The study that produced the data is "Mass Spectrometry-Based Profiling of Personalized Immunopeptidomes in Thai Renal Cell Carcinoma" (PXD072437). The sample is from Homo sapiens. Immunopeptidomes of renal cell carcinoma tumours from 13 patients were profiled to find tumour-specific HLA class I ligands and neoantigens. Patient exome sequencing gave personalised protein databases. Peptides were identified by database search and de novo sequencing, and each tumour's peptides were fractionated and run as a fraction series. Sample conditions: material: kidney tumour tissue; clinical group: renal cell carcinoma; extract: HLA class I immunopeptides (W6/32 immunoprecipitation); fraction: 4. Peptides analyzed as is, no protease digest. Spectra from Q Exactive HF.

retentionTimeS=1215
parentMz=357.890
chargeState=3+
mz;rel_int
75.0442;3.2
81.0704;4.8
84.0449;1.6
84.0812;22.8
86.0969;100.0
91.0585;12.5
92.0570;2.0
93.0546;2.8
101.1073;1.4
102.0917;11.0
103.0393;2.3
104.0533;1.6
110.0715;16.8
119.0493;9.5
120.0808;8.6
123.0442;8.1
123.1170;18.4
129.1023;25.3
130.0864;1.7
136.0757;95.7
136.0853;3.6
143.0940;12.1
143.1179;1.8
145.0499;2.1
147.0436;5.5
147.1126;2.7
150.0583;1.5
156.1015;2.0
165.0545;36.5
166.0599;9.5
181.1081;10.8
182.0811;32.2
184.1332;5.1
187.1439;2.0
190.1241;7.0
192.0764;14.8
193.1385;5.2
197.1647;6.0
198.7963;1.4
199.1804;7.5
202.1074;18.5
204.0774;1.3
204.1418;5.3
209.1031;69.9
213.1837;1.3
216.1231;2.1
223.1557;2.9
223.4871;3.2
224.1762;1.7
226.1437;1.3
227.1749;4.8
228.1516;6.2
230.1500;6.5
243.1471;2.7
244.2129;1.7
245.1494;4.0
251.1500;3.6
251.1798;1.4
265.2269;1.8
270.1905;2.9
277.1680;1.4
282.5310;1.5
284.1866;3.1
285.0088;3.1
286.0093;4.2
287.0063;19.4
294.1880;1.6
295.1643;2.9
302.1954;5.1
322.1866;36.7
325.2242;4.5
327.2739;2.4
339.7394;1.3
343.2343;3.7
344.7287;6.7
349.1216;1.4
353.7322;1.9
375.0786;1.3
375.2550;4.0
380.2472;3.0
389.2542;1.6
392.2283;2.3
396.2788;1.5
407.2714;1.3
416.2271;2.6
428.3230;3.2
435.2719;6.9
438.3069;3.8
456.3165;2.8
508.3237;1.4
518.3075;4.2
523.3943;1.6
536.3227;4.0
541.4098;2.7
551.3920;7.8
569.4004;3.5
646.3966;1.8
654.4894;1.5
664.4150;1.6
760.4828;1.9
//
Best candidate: AHILTKILY (almost certain)
Chemical formula: C52H86N12O12 | Calculated mass: 1070.6488 Da | Explained intensity: 55% | Backbone bonds with an ion: 7 of 8 | Protein: Coatomer subunit gamma-1 (COPG1, Q9Y678) | Observed mass: 1070.648 Da | Order taken from the database: A1-H2
Peak assignments:
y1: 182.0811
y2: 295.1643
b2: 209.1031
b3: 322.1866
b4: 435.2719
b5: 536.3227
b6: 664.4150
b7 2+: 389.2542
b5-H2O: 518.3075
b6-H2O: 646.3966
b7-NH3: 760.4828
b7-H2O 2+: 380.2472
a2: 181.1081
a3: 294.1880
a5: 508.3237
internal IL-CO: 199.1804
internal HI-CO: 223.1557
internal IL: 227.1749
internal TK: 230.1500
internal HI: 251.1500
internal LTK-H2O: 325.2242
internal LTK: 343.2343
internal ILTK: 456.3165
K-NH3 immonium: 84.0812
L/I immonium: 86.0969
K immonium: 101.1073
H immonium: 110.0715
Y immonium: 136.0757